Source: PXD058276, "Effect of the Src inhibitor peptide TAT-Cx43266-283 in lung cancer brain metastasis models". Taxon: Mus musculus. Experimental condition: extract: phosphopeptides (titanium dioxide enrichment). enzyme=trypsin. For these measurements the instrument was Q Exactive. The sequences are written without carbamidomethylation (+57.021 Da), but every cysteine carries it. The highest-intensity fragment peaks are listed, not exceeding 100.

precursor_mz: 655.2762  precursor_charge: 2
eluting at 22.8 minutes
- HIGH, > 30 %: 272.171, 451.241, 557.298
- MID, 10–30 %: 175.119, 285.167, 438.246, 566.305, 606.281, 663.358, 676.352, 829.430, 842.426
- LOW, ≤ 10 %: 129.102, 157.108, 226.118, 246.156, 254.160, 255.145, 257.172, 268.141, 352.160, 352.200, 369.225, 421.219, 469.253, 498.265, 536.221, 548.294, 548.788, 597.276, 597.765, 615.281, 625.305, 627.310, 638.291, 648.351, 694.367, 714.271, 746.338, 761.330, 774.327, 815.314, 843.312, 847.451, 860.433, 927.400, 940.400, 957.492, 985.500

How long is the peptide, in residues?
Peptide length = 10 residues.

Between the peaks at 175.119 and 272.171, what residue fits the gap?
They sit 97.052 apart, and that matches proline (P) (residue mass 97.053).

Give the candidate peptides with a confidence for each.
RQPS[Phospho]PQPS[Phospho]PR - 0.99

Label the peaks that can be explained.
- 272.171: y2
- 451.241: b4-H3PO4
- 285.167: b2
- 606.281: p-H3PO4²⁺
- 663.358: y6-H3PO4
- 438.246: y4-H3PO4
- 566.305: y5-H3PO4
- 175.119: y1
- 676.352: b6-H3PO4
- 157.108: y1-H2O
- 940.400: b8-H3PO4
- 774.327: b6
- 927.400: y8-H3PO4
- 257.172: a2
- 548.294: b5-H3PO4
- 255.145: y2-NH3
- 268.141: b2-NH3
- 536.221: y4
- 254.160: y2-H2O
- 761.330: y6
- 226.118: internal QP

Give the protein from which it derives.
Serine/arginine repetitive matrix protein 2 (Srrm2, Q8BTI8), residues 2653 to 2662.

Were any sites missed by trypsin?
Count: 1. Location: after R1.

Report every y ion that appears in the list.
y1, y2, y4 and y6.